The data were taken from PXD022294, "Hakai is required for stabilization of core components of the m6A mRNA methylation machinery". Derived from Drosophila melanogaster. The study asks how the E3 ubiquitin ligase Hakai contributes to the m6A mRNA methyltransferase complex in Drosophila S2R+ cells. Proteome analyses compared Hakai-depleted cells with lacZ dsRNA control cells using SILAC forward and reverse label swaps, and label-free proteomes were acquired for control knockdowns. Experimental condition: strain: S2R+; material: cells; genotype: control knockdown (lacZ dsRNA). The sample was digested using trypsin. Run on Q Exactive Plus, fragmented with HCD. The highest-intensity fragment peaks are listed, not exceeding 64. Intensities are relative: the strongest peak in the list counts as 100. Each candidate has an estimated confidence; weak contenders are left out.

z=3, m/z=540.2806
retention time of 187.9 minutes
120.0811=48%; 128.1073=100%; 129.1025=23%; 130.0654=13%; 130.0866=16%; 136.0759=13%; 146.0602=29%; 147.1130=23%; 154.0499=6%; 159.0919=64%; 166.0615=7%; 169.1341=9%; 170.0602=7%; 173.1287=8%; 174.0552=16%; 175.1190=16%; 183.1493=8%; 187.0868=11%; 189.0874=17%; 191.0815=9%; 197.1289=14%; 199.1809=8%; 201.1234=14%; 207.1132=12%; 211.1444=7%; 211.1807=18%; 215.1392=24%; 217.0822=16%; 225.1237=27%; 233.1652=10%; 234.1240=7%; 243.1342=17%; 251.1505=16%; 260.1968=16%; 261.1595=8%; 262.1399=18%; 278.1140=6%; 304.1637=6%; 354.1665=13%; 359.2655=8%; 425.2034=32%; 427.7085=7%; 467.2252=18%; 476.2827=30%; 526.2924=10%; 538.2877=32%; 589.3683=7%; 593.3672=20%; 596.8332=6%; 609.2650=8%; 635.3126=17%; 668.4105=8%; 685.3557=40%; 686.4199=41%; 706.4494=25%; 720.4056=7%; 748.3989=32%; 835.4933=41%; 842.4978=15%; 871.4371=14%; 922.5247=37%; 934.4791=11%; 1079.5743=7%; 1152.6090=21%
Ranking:
#1 SELHPALWFLYDK (confidence 99%)
Modifications: none
Elemental formula: C79H111N17O20
Intensity explained: 39%
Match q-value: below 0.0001
Measured neutral mass: 1617.820 Da
Peak assignments:
120.0811=48% <imm F>; 128.1073=100% <none>; 129.1025=23% <y1-H2O>; 130.0654=13% <none>; 130.0866=16% <y1-NH3>; 136.0759=13% <imm Y>; 146.0602=29% <none>; 147.1130=23% <y1>; 154.0499=6% <none>; 159.0919=64% <imm W>; 166.0615=7% <none>; 169.1341=9% <none>; 170.0602=7% <none>; 173.1287=8% <none>; 174.0552=16% <none>; 175.1190=16% <none>; 183.1493=8% <none>; 187.0868=11% <none>; 189.0874=17% <a2>; 191.0815=9% <none>; 197.1289=14% <none>; 199.1809=8% <none>; 201.1234=14% <none>; 207.1132=12% <none>; 211.1444=7% <none>; 211.1807=18% <none>; 215.1392=24% <none>; 217.0822=16% <b2>; 225.1237=27% <none>; 233.1652=10% <none>; 234.1240=7% <none>; 243.1342=17% <none>; 251.1505=16% <none>; 260.1968=16% <none>; 261.1595=8% <none>; 262.1399=18% <y2>; 278.1140=6% <none>; 304.1637=6% <none>; 354.1665=13% <none>; 359.2655=8% <none>; 425.2034=32% <y3>; 427.7085=7% <y6-NH3 2+>; 467.2252=18% <b4>; 476.2827=30% <none>; 526.2924=10% <none>; 538.2877=32% <y4>; 589.3683=7% <none>; 593.3672=20% <none>; 596.8332=6% <none>; 609.2650=8% <none>; 635.3126=17% <b6>; 668.4105=8% <none>; 685.3557=40% <y5>; 686.4199=41% <none>; 706.4494=25% <none>; 720.4056=7% <a7>; 748.3989=32% <b7>; 835.4933=41% <none>; 842.4978=15% <none>; 871.4371=14% <y6>; 922.5247=37% <none>; 934.4791=11% <b8>; 1079.5743=7% <none>; 1152.6090=21% <y9>